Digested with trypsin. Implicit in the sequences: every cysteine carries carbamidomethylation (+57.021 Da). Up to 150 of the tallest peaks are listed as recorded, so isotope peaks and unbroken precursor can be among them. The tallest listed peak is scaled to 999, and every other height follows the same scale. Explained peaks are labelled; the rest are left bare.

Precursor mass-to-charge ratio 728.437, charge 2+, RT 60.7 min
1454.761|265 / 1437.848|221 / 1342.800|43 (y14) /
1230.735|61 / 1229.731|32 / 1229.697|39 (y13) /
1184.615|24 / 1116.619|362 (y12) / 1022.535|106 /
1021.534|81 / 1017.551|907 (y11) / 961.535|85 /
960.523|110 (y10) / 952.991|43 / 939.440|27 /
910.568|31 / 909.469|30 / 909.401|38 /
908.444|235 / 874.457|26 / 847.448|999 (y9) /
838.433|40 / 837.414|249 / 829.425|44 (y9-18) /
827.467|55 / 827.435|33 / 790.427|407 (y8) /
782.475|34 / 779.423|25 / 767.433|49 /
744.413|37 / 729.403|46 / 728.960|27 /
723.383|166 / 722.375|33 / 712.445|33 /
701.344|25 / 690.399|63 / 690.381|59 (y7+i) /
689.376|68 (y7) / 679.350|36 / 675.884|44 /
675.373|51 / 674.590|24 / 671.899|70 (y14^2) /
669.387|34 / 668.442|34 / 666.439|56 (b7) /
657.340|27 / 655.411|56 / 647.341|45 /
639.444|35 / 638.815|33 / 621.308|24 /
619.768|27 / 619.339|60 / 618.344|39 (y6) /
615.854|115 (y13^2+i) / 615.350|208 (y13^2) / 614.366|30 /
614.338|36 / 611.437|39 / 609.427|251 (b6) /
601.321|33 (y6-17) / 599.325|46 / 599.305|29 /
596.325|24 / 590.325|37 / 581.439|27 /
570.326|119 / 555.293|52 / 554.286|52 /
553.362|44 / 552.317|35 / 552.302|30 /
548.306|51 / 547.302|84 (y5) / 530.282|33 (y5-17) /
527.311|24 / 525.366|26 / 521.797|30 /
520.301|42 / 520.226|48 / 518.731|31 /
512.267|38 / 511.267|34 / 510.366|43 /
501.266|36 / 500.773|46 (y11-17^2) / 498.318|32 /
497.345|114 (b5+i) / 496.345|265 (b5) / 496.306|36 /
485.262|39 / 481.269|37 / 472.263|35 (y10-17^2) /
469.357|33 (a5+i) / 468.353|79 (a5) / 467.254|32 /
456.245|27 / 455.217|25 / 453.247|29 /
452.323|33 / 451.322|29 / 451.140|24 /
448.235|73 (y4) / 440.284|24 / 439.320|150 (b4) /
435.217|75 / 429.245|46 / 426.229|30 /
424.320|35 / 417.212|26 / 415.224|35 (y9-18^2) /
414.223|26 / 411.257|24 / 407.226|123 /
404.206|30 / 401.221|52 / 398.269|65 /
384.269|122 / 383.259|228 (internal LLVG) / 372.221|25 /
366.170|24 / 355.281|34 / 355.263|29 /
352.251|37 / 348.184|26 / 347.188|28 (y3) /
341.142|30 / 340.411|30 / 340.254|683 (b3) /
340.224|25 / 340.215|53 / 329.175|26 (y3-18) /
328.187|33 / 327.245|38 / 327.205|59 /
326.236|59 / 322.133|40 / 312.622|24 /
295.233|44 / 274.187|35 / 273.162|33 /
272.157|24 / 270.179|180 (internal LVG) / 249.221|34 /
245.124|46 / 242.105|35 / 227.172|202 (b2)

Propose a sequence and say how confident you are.
ILLVGIGTAAVTAEK, confident, 99%
Another precursor seems to contribute: SALYLADGYDLVR [z=2] - b3 272.157, b4 435.217, b5 548.306, b6 619.339, y6 722.375, y8 908.444